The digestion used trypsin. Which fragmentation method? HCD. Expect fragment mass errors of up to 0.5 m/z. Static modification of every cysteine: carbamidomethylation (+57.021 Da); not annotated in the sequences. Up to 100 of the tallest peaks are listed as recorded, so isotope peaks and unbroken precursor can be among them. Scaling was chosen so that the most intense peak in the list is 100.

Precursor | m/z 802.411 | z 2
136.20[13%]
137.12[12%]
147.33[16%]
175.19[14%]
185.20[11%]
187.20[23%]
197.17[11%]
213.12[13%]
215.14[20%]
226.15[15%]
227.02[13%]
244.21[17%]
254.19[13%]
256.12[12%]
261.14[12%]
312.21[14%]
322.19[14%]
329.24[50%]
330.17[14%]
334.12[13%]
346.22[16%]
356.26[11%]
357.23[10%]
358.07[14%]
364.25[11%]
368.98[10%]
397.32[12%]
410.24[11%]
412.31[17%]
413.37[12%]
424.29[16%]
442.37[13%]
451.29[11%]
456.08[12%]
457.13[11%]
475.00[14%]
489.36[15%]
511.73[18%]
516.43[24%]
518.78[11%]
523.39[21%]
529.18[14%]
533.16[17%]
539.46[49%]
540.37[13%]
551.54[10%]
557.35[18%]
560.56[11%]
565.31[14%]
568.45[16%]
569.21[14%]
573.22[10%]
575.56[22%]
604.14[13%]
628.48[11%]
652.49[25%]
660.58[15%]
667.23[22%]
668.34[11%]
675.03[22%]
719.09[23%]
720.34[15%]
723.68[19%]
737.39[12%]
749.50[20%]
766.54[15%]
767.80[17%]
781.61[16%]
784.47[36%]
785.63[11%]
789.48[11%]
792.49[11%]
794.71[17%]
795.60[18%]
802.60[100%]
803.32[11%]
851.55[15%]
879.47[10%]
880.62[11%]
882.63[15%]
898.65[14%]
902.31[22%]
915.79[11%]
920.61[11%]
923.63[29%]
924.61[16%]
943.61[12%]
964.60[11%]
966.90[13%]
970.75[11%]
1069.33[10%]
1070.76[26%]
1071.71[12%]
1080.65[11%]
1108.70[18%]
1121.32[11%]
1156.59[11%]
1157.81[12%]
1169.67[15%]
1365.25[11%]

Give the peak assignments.
  175.19 y1 +R
  329.24 y3 +PG
  442.37 y4 +L
  539.46 y5 +P
  652.49 y6 +L
  723.68 y7 +A
  794.71 y8 +A
  923.63 y9 +E
  1070.76 y10 +M[Oxidation]
  312.21 y3-NH3
  424.29 y4-H2O
  256.12 b3-H2O
  516.43 b5-H2O
  792.49 b7-H2O
  540.37 y5 isotope
  924.61 y9 isotope
  1071.71 y10 isotope

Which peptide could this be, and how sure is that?
GDTFLM[Oxidation]EAALPLPGR
Estimated probability: 99%

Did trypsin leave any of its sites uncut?
Missed cleavages: none.

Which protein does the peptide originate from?
Phenylalanine--tRNA ligase beta subunit (pheT, Q9RRX5), residues 705 to 719.

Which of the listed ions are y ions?
y1, y3, y4, y5, y6, y7, y8, y9 and y10.